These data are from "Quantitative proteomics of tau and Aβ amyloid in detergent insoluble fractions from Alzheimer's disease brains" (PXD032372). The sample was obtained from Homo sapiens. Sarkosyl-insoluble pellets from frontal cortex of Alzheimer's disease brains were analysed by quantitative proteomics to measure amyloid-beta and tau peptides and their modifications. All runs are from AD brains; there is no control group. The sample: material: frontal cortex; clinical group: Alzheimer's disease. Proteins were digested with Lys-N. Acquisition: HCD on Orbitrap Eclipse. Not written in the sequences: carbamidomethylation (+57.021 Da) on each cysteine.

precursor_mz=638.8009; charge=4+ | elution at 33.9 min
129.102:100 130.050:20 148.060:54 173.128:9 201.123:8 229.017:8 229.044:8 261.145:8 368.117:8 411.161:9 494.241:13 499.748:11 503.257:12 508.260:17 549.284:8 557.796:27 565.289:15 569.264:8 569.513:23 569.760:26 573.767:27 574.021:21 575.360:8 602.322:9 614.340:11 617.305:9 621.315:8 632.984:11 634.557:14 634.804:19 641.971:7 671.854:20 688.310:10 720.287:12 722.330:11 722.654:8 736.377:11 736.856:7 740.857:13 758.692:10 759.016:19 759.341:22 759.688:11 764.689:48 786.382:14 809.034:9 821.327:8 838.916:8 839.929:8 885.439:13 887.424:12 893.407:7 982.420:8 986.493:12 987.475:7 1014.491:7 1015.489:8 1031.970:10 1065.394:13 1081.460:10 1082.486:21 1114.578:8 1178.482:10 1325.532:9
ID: KTVETRDGQVIN(deam)ETSQHHDDLE (90%)
Monoisotopic mass: 2551.1787 Da
Precursor mass error: -1.6 ppm
Bond coverage: 7 of 21
Protein match: Vimentin (VIM, P08670)
Taxon: Homo sapiens
Peak assignments: [(130.05, "y1-18"), (148.06, "y1"), (261.15, "y2"), (499.75, "b9-17^2"), (508.26, "b9^2"), (549.28, "b10-17^2"), (557.80, "b10^2"), (614.34, "b11^2"), (634.56, "precursor-17^4"), (634.80, "precursor-17^4 M+1"), (671.85, "b12^2"), (736.38, "b13^2"), (764.69, "b20^3"), (885.44, "b16-18^2"), (1081.46, "y9"), (1114.58, "b10"), (1325.53, "y11")]